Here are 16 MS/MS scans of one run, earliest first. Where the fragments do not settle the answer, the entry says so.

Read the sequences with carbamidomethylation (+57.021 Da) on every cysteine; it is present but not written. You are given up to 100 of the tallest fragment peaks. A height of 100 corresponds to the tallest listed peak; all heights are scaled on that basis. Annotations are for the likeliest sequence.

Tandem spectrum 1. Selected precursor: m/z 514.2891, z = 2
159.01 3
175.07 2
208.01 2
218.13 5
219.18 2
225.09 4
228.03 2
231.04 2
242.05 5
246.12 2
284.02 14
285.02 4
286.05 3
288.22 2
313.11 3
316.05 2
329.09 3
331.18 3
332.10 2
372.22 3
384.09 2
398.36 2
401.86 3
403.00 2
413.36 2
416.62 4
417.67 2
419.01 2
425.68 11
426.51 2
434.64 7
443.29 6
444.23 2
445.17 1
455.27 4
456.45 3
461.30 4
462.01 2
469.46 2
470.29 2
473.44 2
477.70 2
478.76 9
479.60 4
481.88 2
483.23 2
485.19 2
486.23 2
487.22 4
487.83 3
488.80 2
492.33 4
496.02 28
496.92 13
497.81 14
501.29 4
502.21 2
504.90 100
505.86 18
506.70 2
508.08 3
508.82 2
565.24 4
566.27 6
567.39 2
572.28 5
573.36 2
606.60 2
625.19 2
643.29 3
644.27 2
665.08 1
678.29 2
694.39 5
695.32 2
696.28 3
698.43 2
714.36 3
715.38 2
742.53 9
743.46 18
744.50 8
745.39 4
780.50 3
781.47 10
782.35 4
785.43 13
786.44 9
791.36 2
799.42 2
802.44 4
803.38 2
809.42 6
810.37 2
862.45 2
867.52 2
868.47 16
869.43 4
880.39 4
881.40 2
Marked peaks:
329.09 → y3 +GPR
501.29 → y5 +AT
572.28 → y6 +A
643.29 → y7 +A
714.36 → y8 +A
785.43 → y9 +A
242.05 → b2 +LQ
313.11 → b3 +A
455.27 → b5 +AA
698.43 → b8 +AAT
696.28 → y8-H2O
225.09 → b2-NH3
504.90 → parent-H2O++
502.21 → y5 iso1
573.36 → y6 iso1
715.38 → y8 iso1
Ranking:
- LQAAAAATGPR via the M+1 peak: moderate

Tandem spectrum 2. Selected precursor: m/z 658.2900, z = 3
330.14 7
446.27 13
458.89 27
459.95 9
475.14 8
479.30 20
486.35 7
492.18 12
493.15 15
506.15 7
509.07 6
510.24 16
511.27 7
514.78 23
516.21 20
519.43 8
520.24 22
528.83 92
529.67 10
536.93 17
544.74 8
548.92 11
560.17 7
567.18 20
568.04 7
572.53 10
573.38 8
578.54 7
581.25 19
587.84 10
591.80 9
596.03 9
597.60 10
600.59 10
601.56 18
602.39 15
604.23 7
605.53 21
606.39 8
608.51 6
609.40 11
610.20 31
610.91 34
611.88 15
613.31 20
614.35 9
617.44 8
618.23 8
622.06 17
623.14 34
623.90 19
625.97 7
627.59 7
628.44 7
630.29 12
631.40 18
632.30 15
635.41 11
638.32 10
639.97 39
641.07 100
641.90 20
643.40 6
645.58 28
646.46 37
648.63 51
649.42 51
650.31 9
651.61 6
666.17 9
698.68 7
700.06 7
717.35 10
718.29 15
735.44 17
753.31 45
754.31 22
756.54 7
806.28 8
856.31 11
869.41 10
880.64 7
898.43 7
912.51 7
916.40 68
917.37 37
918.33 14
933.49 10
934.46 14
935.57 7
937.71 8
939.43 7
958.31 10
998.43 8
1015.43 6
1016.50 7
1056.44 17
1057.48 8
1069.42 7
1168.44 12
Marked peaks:
666.17 → y5
753.31 → y6 +S
916.40 → y7 +Y
458.89 → y7++
1015.43 → y8 +V
479.30 → b8++
1056.44 → b9 +V
528.83 → b9++
610.20 → b10++ +Y
898.43 → y7-H2O
939.43 → b8-H2O
754.31 → y6 iso1
917.37 → y7 iso1
1057.48 → b9 iso1
Ranking:
- EGHPVCYNVYSEFQDK via the M+1 peak: very strong

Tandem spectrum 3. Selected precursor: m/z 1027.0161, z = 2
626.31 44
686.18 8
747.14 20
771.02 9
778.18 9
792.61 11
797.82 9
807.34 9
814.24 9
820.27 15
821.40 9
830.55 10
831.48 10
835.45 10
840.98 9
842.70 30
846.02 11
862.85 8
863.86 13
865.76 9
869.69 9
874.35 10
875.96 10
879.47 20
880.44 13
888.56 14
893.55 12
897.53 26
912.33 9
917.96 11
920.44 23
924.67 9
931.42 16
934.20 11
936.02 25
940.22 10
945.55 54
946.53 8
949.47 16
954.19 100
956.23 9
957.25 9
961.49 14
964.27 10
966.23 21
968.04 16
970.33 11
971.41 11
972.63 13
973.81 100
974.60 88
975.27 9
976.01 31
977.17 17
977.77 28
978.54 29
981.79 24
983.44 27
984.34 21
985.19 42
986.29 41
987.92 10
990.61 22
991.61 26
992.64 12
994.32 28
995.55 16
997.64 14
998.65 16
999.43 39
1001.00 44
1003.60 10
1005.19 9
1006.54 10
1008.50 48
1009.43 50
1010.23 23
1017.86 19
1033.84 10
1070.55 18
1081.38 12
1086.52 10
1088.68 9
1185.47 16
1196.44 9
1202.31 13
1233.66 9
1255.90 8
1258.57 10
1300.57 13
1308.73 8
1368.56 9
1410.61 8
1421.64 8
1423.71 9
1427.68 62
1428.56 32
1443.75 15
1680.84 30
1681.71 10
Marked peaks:
626.31 → y6
1070.55 → y10
1233.66 → y11 +Y
1421.64 → y13 +ST
820.27 → b7
1185.47 → b10 +YSD
1427.68 → b12 +NQ
1680.84 → b15 +PGV
954.19 → b17++ +LI
1410.61 → b12-NH3
983.44 → b8 or y9
821.40 → b7 iso1
1428.56 → b12 iso1
1681.71 → b15 iso1
Ranking:
- KEQVFSTYSDNQPGVLIQ: very strong

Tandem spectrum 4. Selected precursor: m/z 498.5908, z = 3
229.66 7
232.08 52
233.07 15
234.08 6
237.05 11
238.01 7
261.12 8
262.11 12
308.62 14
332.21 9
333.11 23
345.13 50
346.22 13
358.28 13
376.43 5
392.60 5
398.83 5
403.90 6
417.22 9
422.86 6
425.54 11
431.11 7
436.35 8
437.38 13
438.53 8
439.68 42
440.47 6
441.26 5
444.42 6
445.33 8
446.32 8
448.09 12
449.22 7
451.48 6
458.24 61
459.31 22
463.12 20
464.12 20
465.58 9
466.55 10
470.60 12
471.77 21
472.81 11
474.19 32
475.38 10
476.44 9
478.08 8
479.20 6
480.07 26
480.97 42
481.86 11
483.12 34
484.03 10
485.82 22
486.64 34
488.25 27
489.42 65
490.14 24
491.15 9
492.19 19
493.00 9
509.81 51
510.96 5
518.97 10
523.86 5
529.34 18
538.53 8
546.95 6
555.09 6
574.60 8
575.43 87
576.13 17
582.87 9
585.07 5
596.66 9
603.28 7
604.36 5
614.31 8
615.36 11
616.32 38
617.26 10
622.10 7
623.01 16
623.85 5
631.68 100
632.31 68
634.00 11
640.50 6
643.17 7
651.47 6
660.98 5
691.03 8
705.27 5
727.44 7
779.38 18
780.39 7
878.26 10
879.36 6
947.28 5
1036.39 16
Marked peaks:
232.08 → y2 +GR
345.13 → y3 +L
458.24 → y4 +L
229.66 → y4++
529.34 → y5 +A
616.32 → y6 +S
308.62 → y6++
358.28 → y7++ +V
422.86 → y8++ +E
466.55 → y9++ +S
523.86 → y10++ +N[Deamidated]
448.09 → b4
878.26 → b8
439.68 → b8++
483.12 → b9++ +S
1036.39 → b10 +A
518.97 → b10++
575.43 → b11++ +L
631.68 → b12++ +L
474.19 → b9-H2O++
509.81 → b10-H2O++
459.31 → y4 iso1
617.26 → y6 iso1
879.36 → b8 iso1
Ranking:
- FTQAN[Deamidated]SEVSALLGR: strong
- FTQ[Deamidated]ANSEVSALLGR: very weak
These differ only in where the modification sits.

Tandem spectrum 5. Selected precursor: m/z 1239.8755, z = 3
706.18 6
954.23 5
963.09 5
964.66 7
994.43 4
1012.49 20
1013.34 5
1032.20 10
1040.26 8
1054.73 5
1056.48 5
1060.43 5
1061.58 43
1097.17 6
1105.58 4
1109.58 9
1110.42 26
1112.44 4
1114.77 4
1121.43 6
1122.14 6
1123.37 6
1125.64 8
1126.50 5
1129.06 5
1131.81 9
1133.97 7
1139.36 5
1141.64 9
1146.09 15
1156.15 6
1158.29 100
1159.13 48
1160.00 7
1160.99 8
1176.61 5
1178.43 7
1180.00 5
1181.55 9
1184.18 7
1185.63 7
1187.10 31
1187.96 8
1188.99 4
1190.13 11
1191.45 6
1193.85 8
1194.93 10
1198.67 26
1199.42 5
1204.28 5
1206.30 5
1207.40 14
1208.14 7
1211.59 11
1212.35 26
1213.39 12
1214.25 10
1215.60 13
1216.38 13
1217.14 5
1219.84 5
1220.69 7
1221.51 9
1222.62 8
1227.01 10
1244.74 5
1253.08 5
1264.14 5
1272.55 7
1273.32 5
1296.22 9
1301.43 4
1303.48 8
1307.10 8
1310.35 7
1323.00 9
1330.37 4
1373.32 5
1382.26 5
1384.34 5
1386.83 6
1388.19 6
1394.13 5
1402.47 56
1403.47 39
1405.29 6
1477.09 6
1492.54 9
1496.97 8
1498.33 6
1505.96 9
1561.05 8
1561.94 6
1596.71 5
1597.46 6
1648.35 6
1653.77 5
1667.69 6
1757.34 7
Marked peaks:
1012.49 → y20++
1109.58 → y22++ +PP
1158.29 → y23++ +P
1388.19 → y27++
1561.05 → y30++ +DDD
1187.10 → y34+++
1402.47 → b13
1596.71 → b15 +PP
1492.54 → b29++
1648.35 → b32++ +NVV
1757.34 → b34++ +FA
1403.47 → b13 iso1
Ranking:
- SAAHDDDDDYEPAPPPPPPAGDEEGDDPINVVFAGK via the M+1 peak: moderate
- SAAHDDDDDYEPAPPPPPPAGDEEGDDPIN[Deamidated]VVFAGK: very weak
The extra dalton could be deamidation or an isotope peak.

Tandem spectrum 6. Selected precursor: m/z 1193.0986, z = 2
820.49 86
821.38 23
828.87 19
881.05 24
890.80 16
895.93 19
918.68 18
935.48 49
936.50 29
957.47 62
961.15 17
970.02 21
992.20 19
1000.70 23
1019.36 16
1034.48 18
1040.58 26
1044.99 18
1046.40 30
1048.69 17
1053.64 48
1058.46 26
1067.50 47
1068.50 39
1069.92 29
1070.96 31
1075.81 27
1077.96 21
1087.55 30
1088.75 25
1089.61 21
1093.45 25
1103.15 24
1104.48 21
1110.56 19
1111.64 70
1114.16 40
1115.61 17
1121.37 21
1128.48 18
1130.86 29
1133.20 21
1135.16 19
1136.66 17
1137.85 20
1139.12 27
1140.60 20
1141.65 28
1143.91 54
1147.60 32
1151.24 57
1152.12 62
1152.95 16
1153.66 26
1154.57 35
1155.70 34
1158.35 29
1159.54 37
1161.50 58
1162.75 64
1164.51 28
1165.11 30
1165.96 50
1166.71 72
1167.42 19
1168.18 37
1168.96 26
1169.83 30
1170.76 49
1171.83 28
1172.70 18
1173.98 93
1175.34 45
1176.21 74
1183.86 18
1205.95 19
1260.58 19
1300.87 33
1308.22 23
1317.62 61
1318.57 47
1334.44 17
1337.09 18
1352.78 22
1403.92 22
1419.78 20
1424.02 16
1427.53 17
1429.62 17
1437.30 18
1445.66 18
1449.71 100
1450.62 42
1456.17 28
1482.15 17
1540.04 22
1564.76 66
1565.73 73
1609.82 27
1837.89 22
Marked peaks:
820.49 → y7
935.48 → y8 +D
1260.58 → y11 +PLD
1317.62 → y12 +G
1609.82 → y14 +YE
1067.50 → b8
1449.71 → b12
1564.76 → b13 +D
1183.86 → parent-H2O++
821.38 → y7 iso1
936.50 → y8 iso1
1068.50 → b8 iso1
1318.57 → y12 iso1
1450.62 → b12 iso1
1565.73 → b13 iso1
Ranking:
- YRVENLYEGPLDDIYANAIR via the M+1 peak: strong

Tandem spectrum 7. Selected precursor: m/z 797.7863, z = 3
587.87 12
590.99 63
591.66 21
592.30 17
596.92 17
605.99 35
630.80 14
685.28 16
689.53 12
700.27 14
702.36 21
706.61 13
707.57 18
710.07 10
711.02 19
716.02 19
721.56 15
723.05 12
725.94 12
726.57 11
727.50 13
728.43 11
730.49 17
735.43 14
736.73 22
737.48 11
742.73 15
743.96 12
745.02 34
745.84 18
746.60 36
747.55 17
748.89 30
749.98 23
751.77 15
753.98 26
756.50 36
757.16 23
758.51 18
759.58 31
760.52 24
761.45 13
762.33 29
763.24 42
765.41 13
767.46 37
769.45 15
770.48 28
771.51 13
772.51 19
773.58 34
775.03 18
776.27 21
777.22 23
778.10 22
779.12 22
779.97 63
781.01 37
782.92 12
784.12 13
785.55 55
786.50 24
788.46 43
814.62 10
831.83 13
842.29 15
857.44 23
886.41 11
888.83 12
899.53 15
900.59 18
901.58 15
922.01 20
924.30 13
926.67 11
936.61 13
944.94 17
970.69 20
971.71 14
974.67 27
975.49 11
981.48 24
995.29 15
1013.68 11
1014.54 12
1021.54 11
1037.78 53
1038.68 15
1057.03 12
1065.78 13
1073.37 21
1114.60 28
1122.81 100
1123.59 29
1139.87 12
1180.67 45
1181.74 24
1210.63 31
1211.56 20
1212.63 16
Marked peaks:
857.44 → y8
970.69 → y9 +L
1180.67 → y11 +PL
590.99 → y11++
995.29 → y18++
1210.63 → b11
605.99 → b11++
711.02 → b13++ +PL
767.46 → b14++ +L
1037.78 → b19++
1073.37 → b20++ +A
1122.81 → b21++ +V
971.71 → y9 iso1
1181.74 → y11 iso1
1211.56 → b11 iso1
Ranking:
- VSSQFSHPNLLPLLENAIIAVK via the M+1 peak: very strong

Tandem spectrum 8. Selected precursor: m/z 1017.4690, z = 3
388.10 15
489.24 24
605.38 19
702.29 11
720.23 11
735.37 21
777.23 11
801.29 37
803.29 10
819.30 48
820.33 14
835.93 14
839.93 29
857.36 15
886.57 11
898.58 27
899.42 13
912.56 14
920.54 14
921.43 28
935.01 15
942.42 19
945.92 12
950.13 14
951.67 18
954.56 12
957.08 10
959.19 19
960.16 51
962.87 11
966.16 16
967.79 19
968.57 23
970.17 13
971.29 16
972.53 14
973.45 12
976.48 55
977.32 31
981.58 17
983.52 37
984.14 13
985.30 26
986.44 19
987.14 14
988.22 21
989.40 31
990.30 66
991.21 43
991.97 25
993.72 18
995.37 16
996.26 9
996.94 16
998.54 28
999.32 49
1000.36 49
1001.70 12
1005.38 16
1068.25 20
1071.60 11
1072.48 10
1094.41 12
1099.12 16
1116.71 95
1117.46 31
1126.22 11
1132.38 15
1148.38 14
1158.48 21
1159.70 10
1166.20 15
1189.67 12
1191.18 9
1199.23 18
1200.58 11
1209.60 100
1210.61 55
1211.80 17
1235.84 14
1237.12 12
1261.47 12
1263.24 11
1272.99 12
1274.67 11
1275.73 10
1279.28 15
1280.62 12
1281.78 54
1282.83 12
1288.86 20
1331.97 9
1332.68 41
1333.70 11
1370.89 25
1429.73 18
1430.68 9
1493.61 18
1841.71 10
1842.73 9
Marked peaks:
388.10 → y4
489.24 → y5 +T
735.37 → y7 +FV
898.58 → y8 +Y
1209.60 → y11 +PTL
1429.73 → y13 +GY
886.57 → y16++ +DVQ
960.16 → y17++ +F
1116.71 → y20++ +PSE
1166.20 → y21++ +V
720.23 → b7
819.30 → b8 +V
1132.38 → b11 +PSE
1493.61 → b14 +FDV
839.93 → b16++ +QG
1841.71 → b17 +Y
921.43 → b17++
970.17 → b18++ +P
1158.48 → b21++ +TLY
1281.78 → b23++ +FV
702.29 → b7-H2O
801.29 → b8-H2O
985.30 → b10-H2O
1261.47 → b12-H2O
912.56 → b17-H2O++
605.38 → b6 or y11++
1068.25 → y19++ or b20-H2O++
820.33 → b8 iso1
899.42 → y8 iso1
986.44 → b10-H2O iso1
1210.61 → y11 iso1
1430.68 → y13 iso1
1842.73 → b17 iso1
Ranking:
- MDATAN[Deamidated]DVPSEFDVQGYPTLYFVTPSGK: moderate

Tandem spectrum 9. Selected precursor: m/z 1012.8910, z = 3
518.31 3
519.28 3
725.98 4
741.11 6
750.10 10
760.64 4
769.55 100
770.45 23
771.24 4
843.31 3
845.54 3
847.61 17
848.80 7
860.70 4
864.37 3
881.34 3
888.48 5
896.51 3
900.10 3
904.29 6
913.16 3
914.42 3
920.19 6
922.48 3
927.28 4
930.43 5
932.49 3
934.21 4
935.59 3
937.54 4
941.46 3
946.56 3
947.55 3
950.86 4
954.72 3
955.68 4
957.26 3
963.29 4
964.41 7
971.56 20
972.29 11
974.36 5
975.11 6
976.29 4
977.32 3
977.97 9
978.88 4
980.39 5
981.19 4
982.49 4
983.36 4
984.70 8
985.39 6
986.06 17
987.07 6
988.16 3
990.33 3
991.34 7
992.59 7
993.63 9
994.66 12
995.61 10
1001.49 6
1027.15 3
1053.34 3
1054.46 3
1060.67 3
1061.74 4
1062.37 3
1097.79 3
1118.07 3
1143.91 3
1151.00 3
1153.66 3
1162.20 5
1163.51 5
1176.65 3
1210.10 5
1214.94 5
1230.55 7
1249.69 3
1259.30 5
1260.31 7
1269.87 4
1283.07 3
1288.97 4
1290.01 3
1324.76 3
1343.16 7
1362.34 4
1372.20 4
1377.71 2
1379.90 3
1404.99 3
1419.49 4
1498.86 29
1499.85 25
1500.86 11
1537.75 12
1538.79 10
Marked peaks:
518.31 → y5
1537.75 → y16
769.55 → y16++
847.61 → y17++ +R
914.42 → b9
1498.86 → b14
750.10 → b14++
1499.85 → b14 iso1
1538.79 → y16 iso1
Ranking:
- VVMATDLLALTTLRPPGEIGADIAVGSAQR via the M+1 peak: strong

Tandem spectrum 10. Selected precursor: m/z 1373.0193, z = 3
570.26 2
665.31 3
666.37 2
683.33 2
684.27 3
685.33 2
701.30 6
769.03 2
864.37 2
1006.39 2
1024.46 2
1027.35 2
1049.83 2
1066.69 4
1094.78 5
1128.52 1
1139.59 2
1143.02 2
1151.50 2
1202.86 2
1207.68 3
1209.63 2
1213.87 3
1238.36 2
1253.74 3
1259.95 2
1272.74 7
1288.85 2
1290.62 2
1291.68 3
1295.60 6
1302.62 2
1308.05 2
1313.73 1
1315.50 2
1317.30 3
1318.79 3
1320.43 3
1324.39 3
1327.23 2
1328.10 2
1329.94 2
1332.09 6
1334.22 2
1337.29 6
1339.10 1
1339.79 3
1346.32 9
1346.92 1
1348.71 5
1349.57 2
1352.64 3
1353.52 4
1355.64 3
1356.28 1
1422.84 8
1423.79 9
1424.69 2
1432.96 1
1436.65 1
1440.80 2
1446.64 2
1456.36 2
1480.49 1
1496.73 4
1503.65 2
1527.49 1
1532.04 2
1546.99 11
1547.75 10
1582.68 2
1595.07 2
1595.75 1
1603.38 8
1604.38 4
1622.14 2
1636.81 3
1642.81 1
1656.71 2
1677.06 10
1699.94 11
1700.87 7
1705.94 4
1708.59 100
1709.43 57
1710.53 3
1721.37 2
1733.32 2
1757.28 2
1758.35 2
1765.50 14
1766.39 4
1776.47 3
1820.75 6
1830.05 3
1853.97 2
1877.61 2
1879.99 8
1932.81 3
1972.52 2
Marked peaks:
864.37 → y7
1094.78 → y9 +TE
1207.68 → y10 +I
1259.95 → y22++
1317.30 → y23++ +D
1496.73 → y26++ +M[Oxidation]PN[Deamidated]
1546.99 → y27++ +T
1708.59 → y30++ +PIL
1765.50 → y31++ +I
1879.99 → y33++ +TQ
701.30 → b7
1272.74 → b12
1776.47 → b33++
1699.94 → y30-H2O++
683.33 → b7-H2O
Ranking:
- TGSITQIPILTM[Oxidation]PN[Deamidated]DDITHPTPDLTGYITEGQIYIDR: moderate

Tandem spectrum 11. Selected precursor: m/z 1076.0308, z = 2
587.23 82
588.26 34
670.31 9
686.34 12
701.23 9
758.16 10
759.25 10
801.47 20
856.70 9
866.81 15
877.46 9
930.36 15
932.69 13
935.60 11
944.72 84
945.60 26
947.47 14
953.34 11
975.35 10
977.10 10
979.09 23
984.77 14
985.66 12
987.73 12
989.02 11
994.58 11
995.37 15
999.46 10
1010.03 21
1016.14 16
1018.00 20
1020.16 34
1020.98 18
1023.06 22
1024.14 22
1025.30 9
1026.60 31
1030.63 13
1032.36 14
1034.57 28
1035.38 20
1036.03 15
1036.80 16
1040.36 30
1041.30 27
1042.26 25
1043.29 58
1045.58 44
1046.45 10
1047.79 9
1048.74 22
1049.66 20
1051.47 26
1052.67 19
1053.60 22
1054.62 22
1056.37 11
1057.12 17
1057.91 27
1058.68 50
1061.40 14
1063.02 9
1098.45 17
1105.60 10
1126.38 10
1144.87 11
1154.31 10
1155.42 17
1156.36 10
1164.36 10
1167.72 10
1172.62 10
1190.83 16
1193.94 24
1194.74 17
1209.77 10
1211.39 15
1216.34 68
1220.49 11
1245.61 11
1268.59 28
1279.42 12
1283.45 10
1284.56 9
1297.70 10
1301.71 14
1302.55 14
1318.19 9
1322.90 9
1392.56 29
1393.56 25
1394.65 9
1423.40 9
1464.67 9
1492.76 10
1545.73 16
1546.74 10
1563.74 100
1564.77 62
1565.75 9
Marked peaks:
587.23 → y5
686.34 → y6 +V
801.47 → y7 +D
930.36 → y8 +E
1043.29 → y9 +L
1245.61 → y11 +DS
1392.56 → y12 +F
944.72 → y17++
1220.49 → b11
1464.67 → b13 +ED
1563.74 → b14 +V
1393.56 → y12 iso1
1564.77 → b14 iso1
Ranking:
- VYPLDAVFDSLEDVPEDVK via the M+1 peak: very strong

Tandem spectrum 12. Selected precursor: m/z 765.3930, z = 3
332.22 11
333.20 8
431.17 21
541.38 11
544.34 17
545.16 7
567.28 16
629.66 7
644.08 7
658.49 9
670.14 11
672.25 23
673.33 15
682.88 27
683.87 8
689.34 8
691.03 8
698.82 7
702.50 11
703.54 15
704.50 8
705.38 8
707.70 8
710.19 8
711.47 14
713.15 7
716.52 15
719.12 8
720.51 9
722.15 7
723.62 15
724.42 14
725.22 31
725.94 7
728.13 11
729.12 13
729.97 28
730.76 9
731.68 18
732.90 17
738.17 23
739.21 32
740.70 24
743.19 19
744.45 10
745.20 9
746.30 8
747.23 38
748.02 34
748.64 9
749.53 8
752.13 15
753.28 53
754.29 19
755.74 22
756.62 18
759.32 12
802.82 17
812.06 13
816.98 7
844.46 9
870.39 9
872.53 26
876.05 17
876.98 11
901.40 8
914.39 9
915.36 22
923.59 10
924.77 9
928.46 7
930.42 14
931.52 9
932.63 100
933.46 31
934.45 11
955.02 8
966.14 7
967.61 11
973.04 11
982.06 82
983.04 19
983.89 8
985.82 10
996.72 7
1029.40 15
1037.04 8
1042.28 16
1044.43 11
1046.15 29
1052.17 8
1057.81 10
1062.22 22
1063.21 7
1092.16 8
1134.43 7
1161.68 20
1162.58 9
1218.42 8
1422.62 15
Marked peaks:
332.22 → y3 +QGK
431.17 → y4 +V
759.32 → y7 +SQL
872.53 → y8 +L
567.28 → y11++ +GGF
725.94 → y14++ +AFV
729.12 → b8
844.46 → b9 +D
915.36 → b10 +A
1062.22 → b11 +F
1161.68 → b12 +V
1218.42 → b13 +G
1422.62 → b15 +GF
932.63 → b19++
982.06 → b20++ +V
1046.15 → b21++ +Q
923.59 → b19-H2O++
544.34 → y5 or b5
672.25 → y6 or b7
812.06 → y16++ or b17++
876.05 → y18++ or b18++
1063.21 → b11 iso1
1162.58 → b12 iso1
Ranking:
- LVDTN[Deamidated]GAGDAFVGGFLSQLVQGK: strong

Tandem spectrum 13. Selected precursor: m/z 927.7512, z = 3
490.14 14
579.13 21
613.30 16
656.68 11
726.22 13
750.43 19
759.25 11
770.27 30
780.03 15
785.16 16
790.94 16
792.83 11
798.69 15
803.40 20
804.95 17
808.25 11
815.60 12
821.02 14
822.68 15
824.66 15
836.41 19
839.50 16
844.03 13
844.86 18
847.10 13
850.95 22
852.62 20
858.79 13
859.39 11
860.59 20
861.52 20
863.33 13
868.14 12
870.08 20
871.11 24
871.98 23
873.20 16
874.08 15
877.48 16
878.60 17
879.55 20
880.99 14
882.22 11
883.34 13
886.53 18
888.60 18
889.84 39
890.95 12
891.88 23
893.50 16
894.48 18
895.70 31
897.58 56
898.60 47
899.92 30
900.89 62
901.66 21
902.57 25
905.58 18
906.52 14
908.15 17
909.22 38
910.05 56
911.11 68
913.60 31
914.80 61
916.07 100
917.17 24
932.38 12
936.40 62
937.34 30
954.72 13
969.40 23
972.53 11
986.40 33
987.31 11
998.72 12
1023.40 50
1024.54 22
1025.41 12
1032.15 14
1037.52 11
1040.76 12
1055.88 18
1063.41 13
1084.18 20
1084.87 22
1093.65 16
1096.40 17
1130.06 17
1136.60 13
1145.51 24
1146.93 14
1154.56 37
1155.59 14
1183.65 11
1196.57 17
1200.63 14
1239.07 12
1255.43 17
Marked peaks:
579.13 → y5
726.22 → y6 +F
839.50 → y7 +L
936.40 → y8 +P
1023.40 → y9 +S
1136.60 → y10 +L
821.02 → y14++
986.40 → b8
1255.43 → b11 +PGD
879.55 → b15++
937.34 → y8 iso1
987.31 → b8 iso1
1024.54 → y9 iso1
Ranking:
- YLMEFNSTPGDLM[Oxidation]ELSPLFSDDSR via the M+1 peak: moderate
- YLM[Oxidation]EFNSTPGDLMELSPLFSDDSR via the M+1 peak: very weak
These differ only in where the modification sits.

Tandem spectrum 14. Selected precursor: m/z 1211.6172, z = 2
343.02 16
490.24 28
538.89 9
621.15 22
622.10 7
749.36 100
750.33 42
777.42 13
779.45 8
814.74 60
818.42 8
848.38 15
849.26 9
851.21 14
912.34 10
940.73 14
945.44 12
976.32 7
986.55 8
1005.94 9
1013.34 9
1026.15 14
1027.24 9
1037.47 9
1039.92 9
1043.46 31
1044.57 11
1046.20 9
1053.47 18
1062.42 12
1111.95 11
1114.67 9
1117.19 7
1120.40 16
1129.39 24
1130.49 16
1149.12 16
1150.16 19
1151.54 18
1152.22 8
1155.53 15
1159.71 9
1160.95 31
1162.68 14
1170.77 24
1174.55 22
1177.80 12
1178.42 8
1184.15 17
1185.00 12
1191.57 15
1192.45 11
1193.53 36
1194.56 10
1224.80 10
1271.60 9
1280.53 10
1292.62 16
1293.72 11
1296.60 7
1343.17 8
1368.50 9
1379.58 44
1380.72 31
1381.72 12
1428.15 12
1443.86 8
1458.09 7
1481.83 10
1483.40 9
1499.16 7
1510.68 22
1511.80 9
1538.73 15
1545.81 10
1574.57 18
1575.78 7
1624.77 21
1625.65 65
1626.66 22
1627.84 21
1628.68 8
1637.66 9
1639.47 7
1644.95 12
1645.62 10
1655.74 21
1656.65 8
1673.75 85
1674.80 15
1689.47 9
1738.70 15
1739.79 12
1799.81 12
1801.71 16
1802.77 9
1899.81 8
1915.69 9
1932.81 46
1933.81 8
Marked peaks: none
Ranking: no peptide assigned

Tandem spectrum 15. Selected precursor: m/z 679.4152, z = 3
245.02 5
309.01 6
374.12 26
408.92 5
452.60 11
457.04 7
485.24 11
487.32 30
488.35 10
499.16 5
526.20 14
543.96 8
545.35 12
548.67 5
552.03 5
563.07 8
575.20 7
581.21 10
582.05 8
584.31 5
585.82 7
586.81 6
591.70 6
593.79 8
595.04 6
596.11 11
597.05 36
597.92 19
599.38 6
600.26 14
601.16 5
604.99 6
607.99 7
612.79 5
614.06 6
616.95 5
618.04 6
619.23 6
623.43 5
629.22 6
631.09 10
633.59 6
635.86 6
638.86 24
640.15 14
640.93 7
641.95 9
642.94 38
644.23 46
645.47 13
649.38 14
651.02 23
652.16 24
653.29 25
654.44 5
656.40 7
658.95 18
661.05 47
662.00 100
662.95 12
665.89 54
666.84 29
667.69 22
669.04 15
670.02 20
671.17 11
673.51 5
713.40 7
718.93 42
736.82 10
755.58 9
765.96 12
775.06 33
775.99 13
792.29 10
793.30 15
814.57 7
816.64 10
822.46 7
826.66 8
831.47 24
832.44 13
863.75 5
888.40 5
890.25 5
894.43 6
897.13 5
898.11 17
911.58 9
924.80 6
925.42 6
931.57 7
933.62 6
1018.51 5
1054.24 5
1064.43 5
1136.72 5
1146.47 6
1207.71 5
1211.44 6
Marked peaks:
374.12 → y3 +NLK
487.32 → y4 +L
600.26 → y5 +L
713.40 → y6 +L
755.58 → y16++
826.66 → y18++ +AA
526.20 → b7
485.24 → b13++
662.00 → b17++
775.06 → b19++ +LL
831.47 → b20++ +L
765.96 → b19-H2O++
488.35 → y4 iso1
601.16 → y5 iso1
Ranking:
- VAAAAAAGAAATAAIAVLLLNLK via the M+1 peak: moderate

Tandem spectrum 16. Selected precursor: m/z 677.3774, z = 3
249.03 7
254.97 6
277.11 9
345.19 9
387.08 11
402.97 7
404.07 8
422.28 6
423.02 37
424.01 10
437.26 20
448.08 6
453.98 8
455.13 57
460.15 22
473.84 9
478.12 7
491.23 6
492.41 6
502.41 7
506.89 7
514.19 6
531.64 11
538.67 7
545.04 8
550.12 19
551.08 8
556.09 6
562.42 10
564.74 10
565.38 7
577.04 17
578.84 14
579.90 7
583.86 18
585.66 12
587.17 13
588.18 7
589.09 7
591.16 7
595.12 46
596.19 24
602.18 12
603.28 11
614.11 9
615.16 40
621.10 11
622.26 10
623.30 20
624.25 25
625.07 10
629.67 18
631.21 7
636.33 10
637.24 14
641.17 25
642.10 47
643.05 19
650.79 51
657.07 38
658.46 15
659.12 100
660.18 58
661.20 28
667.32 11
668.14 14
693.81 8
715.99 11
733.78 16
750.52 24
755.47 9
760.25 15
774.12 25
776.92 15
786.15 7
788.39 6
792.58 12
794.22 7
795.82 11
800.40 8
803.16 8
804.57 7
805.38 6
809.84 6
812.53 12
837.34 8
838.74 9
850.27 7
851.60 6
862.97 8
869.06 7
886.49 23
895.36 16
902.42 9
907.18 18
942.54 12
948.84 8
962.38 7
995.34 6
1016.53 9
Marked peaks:
460.15 → y5
886.49 → y9
564.74 → y11++ +EL
774.12 → y15++
838.74 → y16++ +E
895.36 → y17++ +L
902.42 → b9
629.67 → b12++ +ELL
750.52 → b14++ +EL
907.18 → b18++
942.54 → b19++ +A
Ranking:
- AAVLEYLAAELLELAGNAAK: moderate

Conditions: Only two runs are present: one labelled as a control and one labelled 'PDSSalt', probably a salt treatment or a different sample type. The proteins were cleaved with trypsin. The spectra were recorded with CID fragmentation. Fragment tolerance: 0.5 m/z.